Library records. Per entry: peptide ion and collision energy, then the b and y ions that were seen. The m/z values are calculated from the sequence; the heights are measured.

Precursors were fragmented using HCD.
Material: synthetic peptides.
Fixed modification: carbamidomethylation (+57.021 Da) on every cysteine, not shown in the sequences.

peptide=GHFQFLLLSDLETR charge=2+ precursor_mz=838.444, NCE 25
175.119(5) y1
195.088(98) b2
276.167(21) y2
342.156(63) b3
405.209(7) y3
470.215(40) b4
518.293(20) y4
617.283(49) b5
633.320(18) y5
720.352(73) y6
730.367(52) b6
741.404(4) y12^2+
809.933(10) y13^2+
833.436(74) y7
843.451(47) b7
946.520(76) y8
956.535(48) b8
1043.567(11) b9
1059.604(64) y9
1158.594(8) b10
1206.673(67) y10
1271.678(5) b11
1334.731(62) y11
1400.721(11) b12
1481.800(100) y12

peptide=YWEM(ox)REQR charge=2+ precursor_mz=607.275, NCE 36
175.119(47) y1
294.664(10) y4^2+
303.178(100) y2
350.150(34) b2
368.182(14) y5^2+
432.220(13) y3
432.703(2) y6^2+
479.193(6) b3
525.743(6) y7^2+
911.372(5) b6
1050.479(5) y7

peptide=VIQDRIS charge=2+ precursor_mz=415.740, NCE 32
106.050(2) y1
213.160(6) b2
366.206(1) y6^2+
375.235(10) y3
490.262(16) y4
612.346(3) b5
618.321(100) y5
731.405(20) y6

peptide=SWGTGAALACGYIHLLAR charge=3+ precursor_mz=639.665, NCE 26
175.119(2) y1
246.156(3) y2
274.119(41) b2
331.140(6) b3
359.240(3) y3
432.188(4) b4
443.269(1) y7^2+
472.324(3) y4
489.209(1) b5
551.795(6) y9^2+
587.313(11) y10^2+
609.383(7) y5
643.856(12) y11^2+
679.374(17) y12^2+
714.893(9) y13^2+
722.467(3) y6
743.403(28) y14^2+
793.927(14) y15^2+
822.438(100) y16^2+
885.531(3) y7
942.552(6) y8
1102.583(7) y9
1173.620(8) y10
1286.704(2) y11

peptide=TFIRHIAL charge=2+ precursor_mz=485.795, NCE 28
132.102(16) y1
203.139(20) y2
249.123(14) b2
316.223(3) y3
328.187(17) b5^2+
361.737(3) y6^2+
384.729(41) b6^2+
420.248(63) b7^2+
435.271(8) y7^2+
453.282(2) y4
518.309(9) b4
609.383(12) y5
655.367(100) b5
722.467(40) y6
768.452(22) b6
839.489(7) b7
869.536(5) y7

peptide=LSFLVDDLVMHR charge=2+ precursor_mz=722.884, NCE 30
175.119(18) y1
201.123(12) b2
312.178(16) y2
348.192(47) b3
443.218(32) y3
461.276(18) b4
492.750(9) y8^2+
542.287(18) y4
549.292(14) y9^2+
560.344(5) b5
622.826(24) y10^2+
655.371(24) y5
666.342(19) y11^2+
675.371(5) b6
770.398(34) y6
790.398(2) b7
885.425(100) y7
903.482(2) b8
984.493(95) y8
1097.577(31) y9
1244.646(12) y10
1331.678(4) y11

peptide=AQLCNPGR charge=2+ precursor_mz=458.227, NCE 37
175.119(17) y1
200.103(57) b2
232.140(3) y2
302.137(1) y5^2+
329.193(44) y3
443.236(28) y4
603.267(72) y5
716.351(100) y6

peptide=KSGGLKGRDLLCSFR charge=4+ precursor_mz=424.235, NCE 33
175.119(45) y1
205.113(3) y3^2+
216.134(2) b2
285.129(11) y4^2+
300.507(4) b9^3+
322.187(28) y2
330.177(5) b4
338.201(1) b10^3+
341.671(1) y5^2+
375.896(3) b11^3+
392.743(6) b8^2+
409.219(98) y3
417.892(7) y10^3+
443.261(11) b5
450.257(17) b9^2+
455.587(2) y11^3+
474.594(9) y12^3+
493.601(19) y13^3+
506.799(13) b10^2+
522.612(91) y14^3+
562.287(88) y9^2+
569.250(100) y4
626.335(39) y10^2+
682.334(8) y5
682.877(5) y11^2+
711.388(6) y12^2+
739.898(5) y13^2+
795.418(3) y6
910.445(1) y7

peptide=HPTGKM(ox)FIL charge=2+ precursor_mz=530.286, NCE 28
132.102(3) y1
235.119(52) b2
245.186(6) y2
336.167(2) b3
408.197(30) b7^2+
461.757(53) y8^2+
464.739(72) b8^2+
521.283(100) b5
539.290(1) y4
668.318(3) b6
724.406(6) y6
815.387(7) b7
825.454(18) y7
922.507(34) y8

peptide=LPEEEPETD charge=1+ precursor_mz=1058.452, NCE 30
134.045(2) y1
211.144(12) b2
235.092(13) y2
340.187(17) b3
364.135(4) y3
461.188(98) y4
469.229(34) b4
590.230(7) y5
598.272(100) b5
695.325(4) b6
824.367(12) b7
925.415(5) b8
945.368(13) y8

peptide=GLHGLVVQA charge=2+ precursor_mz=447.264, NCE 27
218.114(17) y2
289.176(3) b6^2+
308.172(6) b3
317.182(3) y3
338.711(10) b7^2+
365.193(5) b4
402.740(3) b8^2+
478.277(19) b5
577.346(100) b6
676.414(71) b7
804.473(5) b8

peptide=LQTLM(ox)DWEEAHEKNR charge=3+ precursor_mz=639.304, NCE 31
175.119(15) y1
242.150(47) b2
289.162(7) y2
342.183(7) y5^2+
343.198(11) b3
377.701(9) y6^2+
417.257(13) y3
442.223(3) y7^2+
506.744(5) y8^2+
546.299(13) y4
599.784(28) y9^2+
657.297(28) y10^2+
683.358(19) y5
718.344(3) b6
730.815(48) y11^2+
754.395(13) y6
787.357(30) y12^2+
837.881(100) y13^2+
883.438(15) y7
901.910(6) y14^2+
1012.481(14) y8
1198.560(9) y9
1313.587(11) y10